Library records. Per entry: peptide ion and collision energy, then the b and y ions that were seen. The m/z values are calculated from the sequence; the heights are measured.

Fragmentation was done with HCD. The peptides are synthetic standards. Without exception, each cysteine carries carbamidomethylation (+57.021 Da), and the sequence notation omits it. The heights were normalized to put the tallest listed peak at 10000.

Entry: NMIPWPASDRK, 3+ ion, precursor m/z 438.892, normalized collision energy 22
(246.091, 1899) = b2; (303.214, 100) = y2; (337.185, 800) = y6^2+
(359.175, 1300) = b3; (430.225, 600) = y7^2+; (478.751, 10000) = y8^2+
(505.273, 500) = y4; (535.293, 5000) = y9^2+; (576.310, 400) = y5
(600.813, 400) = y10^2+; (673.363, 3401) = y6; (859.442, 200) = y7

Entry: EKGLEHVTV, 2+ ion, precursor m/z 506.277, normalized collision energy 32
(110.071, 3401) = H immonium; (118.086, 2000) = y1; (219.134, 10000) = y2
(258.145, 500) = b2; (279.150, 400) = b5^2+; (315.166, 400) = b3
(318.202, 300) = y3; (347.680, 3000) = b6^2+; (397.214, 1500) = b7^2+
(428.250, 300) = b4; (447.738, 2100) = b8^2+; (455.261, 1400) = y4
(557.293, 700) = b5; (584.304, 1000) = y5; (694.352, 4299) = b6
(697.388, 300) = y6; (754.409, 4900) = y7; (793.420, 3301) = b7
(882.504, 300) = y8; (894.468, 700) = b8

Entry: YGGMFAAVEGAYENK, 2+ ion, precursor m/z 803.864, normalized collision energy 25
(147.113, 500) = y1; (221.092, 700) = b2; (261.156, 1801) = y2
(278.114, 4299) = b3; (390.198, 1000) = y3; (409.154, 1600) = b4
(553.262, 1899) = y4; (556.222, 1801) = b5; (599.791, 200) = y11^2+
(624.299, 500) = y5; (627.260, 2100) = b6; (681.320, 4900) = y6
(698.297, 1899) = b7; (797.365, 1899) = b8; (810.363, 7202) = y7
(909.431, 6699) = y8; (926.408, 1300) = b9; (980.468, 10000) = y9
(1051.505, 8901) = y10; (1054.466, 700) = b11; (1198.574, 7002) = y11
(1217.530, 400) = b12; (1329.614, 200) = y12; (1346.572, 200) = b13
(1386.636, 400) = y13; (1443.657, 200) = y14

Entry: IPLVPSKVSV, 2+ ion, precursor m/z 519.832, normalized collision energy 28
(118.086, 100) = y1; (205.118, 900) = y2; (211.144, 4399) = b2
(308.687, 400) = y6^2+; (324.228, 1899) = b3; (423.297, 1801) = b4
(432.282, 200) = y4; (461.292, 200) = b9^2+; (463.289, 7500) = y9^2+
(519.314, 200) = y5; (616.366, 10000) = y6; (715.435, 2500) = y7
(735.476, 200) = b7; (828.519, 1400) = y8; (834.545, 300) = b8
(925.572, 700) = y9

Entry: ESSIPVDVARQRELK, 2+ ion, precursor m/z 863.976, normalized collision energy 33
(147.113, 444) = y1; (217.082, 333) = b2; (260.197, 333) = y2
(304.114, 2444) = b3; (417.198, 333) = b4; (450.772, 222) = y7^2+
(500.307, 10000) = y8^2+; (557.820, 444) = y9^2+; (655.881, 3445) = y11^2+
(669.860, 889) = b12^2+; (673.399, 778) = y5; (712.423, 778) = y12^2+
(728.346, 333) = b7; (734.381, 2222) = b13^2+; (755.939, 778) = y13^2+
(790.923, 4556) = b14^2+; (799.455, 3445) = y14^2+; (900.537, 222) = y7
(999.606, 1333) = y8; (1054.553, 333) = b10; (1310.754, 1777) = y11

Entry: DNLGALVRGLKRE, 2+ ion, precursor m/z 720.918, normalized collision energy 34
(148.060, 200) = y1; (230.077, 2600) = b2; (304.162, 400) = y2
(343.161, 300) = b3; (400.183, 400) = b4; (432.257, 200) = y3
(471.220, 500) = b5; (485.811, 100) = y8^2+; (521.330, 100) = y9^2+
(549.841, 300) = y10^2+; (584.304, 200) = b6; (602.362, 900) = y5
(606.383, 500) = y11^2+; (647.391, 1600) = b12^2+; (663.404, 10000) = y12^2+
(839.473, 300) = b8; (1009.579, 100) = b10; (1137.674, 400) = b11

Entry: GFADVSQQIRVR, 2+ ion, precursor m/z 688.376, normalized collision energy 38
(175.119, 4099) = y1; (205.097, 7100) = b2; (274.187, 1300) = y2
(276.134, 2200) = b3; (391.161, 2900) = b4; (400.248, 500) = y6^2+
(430.288, 400) = y3; (443.764, 1200) = y7^2+; (490.230, 600) = b5
(493.299, 10000) = y8^2+; (543.373, 400) = y4; (550.812, 800) = y9^2+
(577.262, 100) = b6; (586.331, 1200) = y10^2+; (659.865, 400) = y11^2+
(671.431, 300) = y5; (799.490, 400) = y6; (886.522, 1300) = y7
(985.590, 400) = y8; (1100.617, 400) = y9; (1102.564, 700) = b10
(1171.654, 300) = y10; (1201.632, 200) = b11